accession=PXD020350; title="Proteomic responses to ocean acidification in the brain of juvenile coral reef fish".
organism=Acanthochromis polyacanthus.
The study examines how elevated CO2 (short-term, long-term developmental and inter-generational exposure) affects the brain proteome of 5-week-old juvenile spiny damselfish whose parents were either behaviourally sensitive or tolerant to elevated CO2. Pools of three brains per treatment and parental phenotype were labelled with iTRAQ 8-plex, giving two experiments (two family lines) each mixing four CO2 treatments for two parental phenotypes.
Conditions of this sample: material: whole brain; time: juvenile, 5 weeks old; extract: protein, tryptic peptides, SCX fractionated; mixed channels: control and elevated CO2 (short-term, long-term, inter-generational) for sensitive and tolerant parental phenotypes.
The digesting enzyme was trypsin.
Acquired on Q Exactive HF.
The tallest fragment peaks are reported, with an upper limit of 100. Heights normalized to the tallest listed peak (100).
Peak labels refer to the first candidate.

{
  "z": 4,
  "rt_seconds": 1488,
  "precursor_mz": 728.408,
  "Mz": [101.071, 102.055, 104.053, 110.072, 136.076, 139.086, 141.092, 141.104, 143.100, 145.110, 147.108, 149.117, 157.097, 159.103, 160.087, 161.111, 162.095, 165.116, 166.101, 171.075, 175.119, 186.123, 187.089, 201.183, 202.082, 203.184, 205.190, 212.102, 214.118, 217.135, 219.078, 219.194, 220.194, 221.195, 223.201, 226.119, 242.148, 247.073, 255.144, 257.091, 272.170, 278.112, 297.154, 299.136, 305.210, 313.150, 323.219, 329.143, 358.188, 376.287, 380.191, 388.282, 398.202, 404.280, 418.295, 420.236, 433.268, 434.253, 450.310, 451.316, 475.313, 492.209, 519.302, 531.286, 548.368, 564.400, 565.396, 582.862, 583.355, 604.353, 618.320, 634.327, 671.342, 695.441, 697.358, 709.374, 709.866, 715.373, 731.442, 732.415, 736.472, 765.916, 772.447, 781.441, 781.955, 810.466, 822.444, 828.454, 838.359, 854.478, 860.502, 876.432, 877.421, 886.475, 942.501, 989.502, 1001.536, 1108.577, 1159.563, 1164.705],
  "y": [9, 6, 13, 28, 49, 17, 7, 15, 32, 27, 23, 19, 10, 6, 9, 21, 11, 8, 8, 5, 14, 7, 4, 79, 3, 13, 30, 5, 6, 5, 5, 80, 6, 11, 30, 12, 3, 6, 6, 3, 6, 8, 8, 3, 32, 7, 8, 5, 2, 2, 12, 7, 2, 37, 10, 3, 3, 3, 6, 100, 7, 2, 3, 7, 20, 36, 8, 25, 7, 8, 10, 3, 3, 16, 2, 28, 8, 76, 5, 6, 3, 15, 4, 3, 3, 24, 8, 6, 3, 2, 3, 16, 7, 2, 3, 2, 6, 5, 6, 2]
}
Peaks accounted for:
451.316 → y1 +K[iTRAQ8plex]
564.400 → y2 +L
695.441 → y3 +M
810.466 → y4 +D
404.280 → b1 +[iTRAQ8plex]-V
475.313 → b2 +A
604.353 → b3 +E
732.415 → b4 +Q
1164.705 → b5 +K[iTRAQ8plex]
582.862 → b5++
1001.536 → b12++
1108.577 → b14++ +VD
772.447 → b9-H2O++
854.478 → b10-NH3++
376.287 → a1
297.154 → int. PQA
329.143 → int. AEQ
398.202 → int. PQAT
492.209 → int. YNVD
101.071 → immonium Q
102.055 → immonium E
104.053 → immonium M
136.076 → immonium Y
305.210 → intact tag
Putative IDs:
#1 [iTRAQ8plex]-VAEQK[iTRAQ8plex]PQATYYNVDMLK[iTRAQ8plex] - probable
#2 [iTRAQ8plex]-VAEQK[iTRAQ8plex]PQATYYNVDMIK[iTRAQ8plex] - unlikely
The I/L forms fit the peaks equally well.
Modified residues: an iTRAQ 8-plex tag on the N-terminus, an iTRAQ 8-plex tag on K5 and an iTRAQ 8-plex tag on K17; Explained intensity: 31%; Backbone bonds with an ion: 10 of 16; Precursor neutral mass: 2909.603 Da; Order not shown by the fragments: P6-N12
Further peaks fit a co-eluting peptide: [iTRAQ8plex]-GK[iTRAQ8plex]SEYEDILQSNNLPSSATPR, 4+, precursor 729.39. Ions: y1 175.119, y2 272.170, y5 531.286, y6 618.320, y7 715.373, y8 828.454, y9 942.501